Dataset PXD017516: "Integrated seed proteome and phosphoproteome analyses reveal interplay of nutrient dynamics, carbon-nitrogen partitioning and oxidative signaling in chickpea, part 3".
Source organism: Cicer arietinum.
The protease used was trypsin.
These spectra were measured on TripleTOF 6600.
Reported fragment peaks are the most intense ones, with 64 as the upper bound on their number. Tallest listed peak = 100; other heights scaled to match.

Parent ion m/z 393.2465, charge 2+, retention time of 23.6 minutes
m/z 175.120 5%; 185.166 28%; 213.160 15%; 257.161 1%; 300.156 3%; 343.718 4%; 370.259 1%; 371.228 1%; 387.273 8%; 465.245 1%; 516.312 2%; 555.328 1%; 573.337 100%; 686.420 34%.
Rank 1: VLGELVR
Posterior probability: 0.99
Modified residues: none
Elemental formula: C35H64N10O10
Precursor error: -2.8 ppm
Backbone bonds with an ion: 5 of 6
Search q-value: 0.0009
Organism: Cicer arietinum
Neutral mass: 784.478 Da
Order not shown by the fragments: L5-V6
Peak annotations:
* 175.120 = y1
* 387.273 = y3
* 516.312 = y4
* 573.337 = y5
* 686.420 = y6
* 343.718 = y6(2+)
* 213.160 = b2
* 257.161 = y2-NH3
* 555.328 = y5-H2O
* 185.166 = a2
* 300.156 = int. LGE